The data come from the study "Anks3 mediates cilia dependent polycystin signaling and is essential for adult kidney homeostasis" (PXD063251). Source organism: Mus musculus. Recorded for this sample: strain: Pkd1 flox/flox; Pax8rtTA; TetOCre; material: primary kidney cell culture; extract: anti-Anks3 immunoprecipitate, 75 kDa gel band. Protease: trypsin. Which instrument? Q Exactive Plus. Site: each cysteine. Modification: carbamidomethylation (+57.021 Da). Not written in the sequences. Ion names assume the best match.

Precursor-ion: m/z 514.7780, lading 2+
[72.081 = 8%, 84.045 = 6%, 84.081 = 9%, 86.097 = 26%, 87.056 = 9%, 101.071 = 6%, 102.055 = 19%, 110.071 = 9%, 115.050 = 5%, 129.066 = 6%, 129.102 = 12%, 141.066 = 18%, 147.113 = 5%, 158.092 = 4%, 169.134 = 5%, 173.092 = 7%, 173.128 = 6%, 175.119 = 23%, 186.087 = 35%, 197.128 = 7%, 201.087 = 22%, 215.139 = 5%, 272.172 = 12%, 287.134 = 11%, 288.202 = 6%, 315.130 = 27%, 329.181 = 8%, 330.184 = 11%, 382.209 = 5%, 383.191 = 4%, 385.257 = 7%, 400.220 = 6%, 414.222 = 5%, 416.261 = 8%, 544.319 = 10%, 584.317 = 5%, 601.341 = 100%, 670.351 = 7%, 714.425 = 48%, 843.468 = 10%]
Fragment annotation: 84.045 [immonium E-H2O], 86.097 [immonium L/I], 87.056 [a2], 101.071 [immonium Q], 102.055 [immonium E], 115.050 [b2], 129.066 [int. GA], 158.092 [a3], 173.092 [int. AE-CO], 175.119 [y1], 186.087 [b3], 201.087 [int. AE], 287.134 [a4], 288.202 [y2], 315.130 [b4], 416.261 [y3], 544.319 [y4], 584.317 [y5-NH3], 601.341 [y5], 714.425 [y6], 843.468 [y7]
Sequence: GGAEIGQQIR 99%
Molecular formula: C42H73N15O15; Explained intensity: 72%; Cleavages seen: 8 of 9; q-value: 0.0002; Protein: ATP-dependent RNA helicase DDX3X (Ddx3x, Q62167); Residues: 302-311; Termini: one end was not made by the enzyme; Residues the ladder does not order: none